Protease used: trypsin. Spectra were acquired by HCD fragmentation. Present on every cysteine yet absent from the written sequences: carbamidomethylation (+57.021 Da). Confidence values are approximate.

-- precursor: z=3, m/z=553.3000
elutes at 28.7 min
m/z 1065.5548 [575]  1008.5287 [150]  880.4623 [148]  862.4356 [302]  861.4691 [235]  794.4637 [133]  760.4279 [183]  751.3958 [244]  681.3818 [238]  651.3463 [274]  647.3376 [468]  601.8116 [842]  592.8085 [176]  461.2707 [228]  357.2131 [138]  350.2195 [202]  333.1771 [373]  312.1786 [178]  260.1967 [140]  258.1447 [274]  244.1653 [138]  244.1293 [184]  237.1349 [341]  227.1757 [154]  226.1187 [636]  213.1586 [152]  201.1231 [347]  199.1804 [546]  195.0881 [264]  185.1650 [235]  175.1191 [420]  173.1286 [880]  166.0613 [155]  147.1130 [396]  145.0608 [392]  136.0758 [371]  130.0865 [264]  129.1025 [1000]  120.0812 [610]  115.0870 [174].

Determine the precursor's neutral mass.
1656.878 Da, the result of (m/z minus 1.00728) times 3.

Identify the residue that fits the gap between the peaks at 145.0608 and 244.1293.
A difference of 99.0685 is observed; it matches valine (V), residue mass 99.0684.

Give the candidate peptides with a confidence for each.
[Carbamyl]-TVIVHGFTLGEKGEK, almost certain

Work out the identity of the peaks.
y1-18 at 129.1025 | y11^2+ at 601.8116 | b2-18 at 226.1187 | imm F at 120.0812 | y10 at 1065.5548 | y6 at 647.3376 | y1 at 147.1130 | b1 at 145.0608 | y3 at 333.1771 | VH internal at 237.1349 | y2-18 at 258.1447 | y12^2+ at 651.3463 | y1-17 at 130.0865 | HG internal at 195.0881 | VI-28 internal at 185.1650 | y8 at 861.4691 | y4 at 461.2707 | IVH internal at 350.2195 | b2 at 244.1293 | y11-18^2+ at 592.8085 | VI internal at 213.1586 | y9 at 1008.5287 | b8-18 at 880.4623 | b3 at 357.2131

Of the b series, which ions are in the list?
b1, b2 and b3.

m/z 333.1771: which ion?
The ion observed at m/z 333.1771 is y3. It represents the last 3 residues (GEK), charge 1+.

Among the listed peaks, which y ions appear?
y1, y3, y4, y6, y8, y9, y10, y11 and y12.